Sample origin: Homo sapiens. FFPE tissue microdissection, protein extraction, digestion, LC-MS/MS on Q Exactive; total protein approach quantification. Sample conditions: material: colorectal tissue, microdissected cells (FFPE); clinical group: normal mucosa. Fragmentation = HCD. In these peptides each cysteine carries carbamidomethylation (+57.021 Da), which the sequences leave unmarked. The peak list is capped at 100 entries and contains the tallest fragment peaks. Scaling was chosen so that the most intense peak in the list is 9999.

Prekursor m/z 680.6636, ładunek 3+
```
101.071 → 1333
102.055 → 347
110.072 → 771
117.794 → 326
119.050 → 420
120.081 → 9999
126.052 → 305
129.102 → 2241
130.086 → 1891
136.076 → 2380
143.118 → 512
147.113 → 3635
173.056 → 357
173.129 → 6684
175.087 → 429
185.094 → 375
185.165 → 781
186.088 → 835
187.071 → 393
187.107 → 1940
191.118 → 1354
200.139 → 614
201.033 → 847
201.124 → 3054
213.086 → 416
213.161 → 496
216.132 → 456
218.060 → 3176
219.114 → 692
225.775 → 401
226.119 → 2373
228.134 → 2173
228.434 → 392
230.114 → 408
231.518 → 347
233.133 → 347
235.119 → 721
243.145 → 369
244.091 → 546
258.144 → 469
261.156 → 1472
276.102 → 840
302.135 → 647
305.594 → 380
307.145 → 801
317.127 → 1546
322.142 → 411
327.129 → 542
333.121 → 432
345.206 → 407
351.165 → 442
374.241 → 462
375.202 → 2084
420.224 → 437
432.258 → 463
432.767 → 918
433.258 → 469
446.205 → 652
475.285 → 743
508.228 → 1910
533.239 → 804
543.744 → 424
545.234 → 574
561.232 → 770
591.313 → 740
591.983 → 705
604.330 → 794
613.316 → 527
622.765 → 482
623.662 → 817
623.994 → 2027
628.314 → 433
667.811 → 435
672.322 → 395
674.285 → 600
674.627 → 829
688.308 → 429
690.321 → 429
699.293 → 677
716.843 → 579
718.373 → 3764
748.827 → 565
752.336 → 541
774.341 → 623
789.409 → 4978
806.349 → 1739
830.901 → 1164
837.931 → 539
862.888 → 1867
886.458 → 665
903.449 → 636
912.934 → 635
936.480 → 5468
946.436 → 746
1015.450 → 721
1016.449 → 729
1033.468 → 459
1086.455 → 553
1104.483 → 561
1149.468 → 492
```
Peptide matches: {"SLGGAM[+15.9949]IDGQSAFANETLNK": "99%"}
Mods: oxidation on M6
Monoisotopic mass: 2038.9630 Da
Precursor error: +2.9 ppm
Measured neutral mass: 2038.969 Da
Order not fixed by the main ion series: S1-L2, G4-M6, I7-Q10
Assignments: 120.081 = imm. F, 173.129 = a2, 936.480 = y8, 789.409 = y7, 718.373 = y6, 147.113 = y1, 201.124 = b2, 129.102 = y1-H2O, 228.134 = int. LN, 130.086 = y1-NH3, 261.156 = y2, 191.118 = int. AF-CO, 101.071 = imm. Q, 276.102 = int. GAM[+15.9949], 186.088 = int. GQ, 533.239 = b6, 604.330 = y5, 946.436 = b10, 475.285 = y4, 1016.449 = b11-H2O iso1, 1015.450 = b11-H2O, 219.114 = int. AF, 200.139 = int. LN-CO, 244.091 = int. NE, 258.144 = b3, 374.241 = y3, 1033.468 = b11, 628.314 = b7-H2O, 333.121 = int. GGAM[+15.9949], 243.145 = y2-H2O, 173.056 = int. DG, 102.055 = imm. E